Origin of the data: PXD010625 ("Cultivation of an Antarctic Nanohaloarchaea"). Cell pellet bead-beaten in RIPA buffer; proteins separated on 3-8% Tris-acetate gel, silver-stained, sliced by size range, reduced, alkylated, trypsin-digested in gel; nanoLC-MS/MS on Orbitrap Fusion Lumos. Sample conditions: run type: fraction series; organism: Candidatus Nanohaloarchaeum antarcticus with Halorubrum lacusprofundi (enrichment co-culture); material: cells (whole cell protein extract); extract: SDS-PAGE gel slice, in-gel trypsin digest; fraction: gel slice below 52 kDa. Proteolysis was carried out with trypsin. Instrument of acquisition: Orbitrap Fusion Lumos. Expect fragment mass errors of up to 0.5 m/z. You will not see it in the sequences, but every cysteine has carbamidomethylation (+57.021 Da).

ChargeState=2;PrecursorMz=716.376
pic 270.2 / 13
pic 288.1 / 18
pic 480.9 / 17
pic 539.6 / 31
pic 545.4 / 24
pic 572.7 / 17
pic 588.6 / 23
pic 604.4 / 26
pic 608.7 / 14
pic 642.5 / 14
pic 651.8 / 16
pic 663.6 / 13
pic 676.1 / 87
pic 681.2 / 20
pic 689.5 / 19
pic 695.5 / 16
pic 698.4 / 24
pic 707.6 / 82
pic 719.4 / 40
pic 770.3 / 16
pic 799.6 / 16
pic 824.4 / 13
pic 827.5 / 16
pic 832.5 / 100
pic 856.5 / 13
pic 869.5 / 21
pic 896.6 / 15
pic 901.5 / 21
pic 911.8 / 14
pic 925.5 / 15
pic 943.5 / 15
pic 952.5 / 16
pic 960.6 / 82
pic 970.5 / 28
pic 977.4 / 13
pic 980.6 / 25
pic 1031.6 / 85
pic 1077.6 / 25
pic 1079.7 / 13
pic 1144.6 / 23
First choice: ESALAKLDASEAAR - very high
Matched intensity: 48%; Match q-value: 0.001; Order taken from the database: E1-S2, A9-R14
Annotation:
m/z 832.5: y8
m/z 1031.6: y10
m/z 960.6: y9
m/z 707.6: precursor-H2O 2+
m/z 719.4: y7
m/z 604.4: y6
m/z 1144.6: y11
m/z 288.1: b3
m/z 480.9: y9 2+
m/z 695.5: b7-H2O
m/z 943.5: y9-NH3
m/z 608.7: y12 2+
m/z 270.2: b3-H2O